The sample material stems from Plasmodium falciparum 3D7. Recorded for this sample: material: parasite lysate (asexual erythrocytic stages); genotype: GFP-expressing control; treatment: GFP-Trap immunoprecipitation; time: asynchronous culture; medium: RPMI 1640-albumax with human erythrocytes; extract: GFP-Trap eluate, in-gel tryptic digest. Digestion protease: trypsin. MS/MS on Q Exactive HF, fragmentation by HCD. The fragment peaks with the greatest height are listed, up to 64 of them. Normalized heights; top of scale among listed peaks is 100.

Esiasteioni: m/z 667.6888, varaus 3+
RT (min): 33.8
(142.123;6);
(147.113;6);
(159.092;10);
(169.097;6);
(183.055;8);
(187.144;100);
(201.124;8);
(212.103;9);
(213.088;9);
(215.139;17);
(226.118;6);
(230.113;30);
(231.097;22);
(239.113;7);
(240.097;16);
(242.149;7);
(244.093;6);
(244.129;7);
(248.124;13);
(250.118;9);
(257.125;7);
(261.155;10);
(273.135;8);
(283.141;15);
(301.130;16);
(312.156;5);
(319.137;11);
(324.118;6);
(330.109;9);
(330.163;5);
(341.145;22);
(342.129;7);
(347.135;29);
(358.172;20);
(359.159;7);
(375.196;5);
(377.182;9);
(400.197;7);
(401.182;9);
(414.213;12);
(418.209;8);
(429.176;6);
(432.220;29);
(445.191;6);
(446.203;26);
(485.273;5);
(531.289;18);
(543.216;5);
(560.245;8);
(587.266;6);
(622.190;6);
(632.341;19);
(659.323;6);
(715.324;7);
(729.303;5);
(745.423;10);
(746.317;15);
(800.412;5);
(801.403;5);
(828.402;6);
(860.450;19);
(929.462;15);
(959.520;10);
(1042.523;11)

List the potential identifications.
TIDDLKDQIVDLTVGNNK, near certain

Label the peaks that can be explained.
y(1)+ 147.113, a(2)+ 187.144, int TV 201.124, b(2)+ 215.139, int QI 242.149, int DQ 244.093, y(2)-NH3+ 244.129, y(2)+ 261.155, b(3)-H2O+ 312.156, b(3)+ 330.163, y(3)-NH3+ 358.172, y(3)+ 375.196, y(4)+ 432.220, b(4)+ 445.191, int LKDQ 485.273, y(5)+ 531.289, y(6)+ 632.341, y(7)+ 745.423, b(7)+ 801.403, y(8)+ 860.450, b(8)+ 929.462, y(9)+ 959.520, b(9)+ 1042.523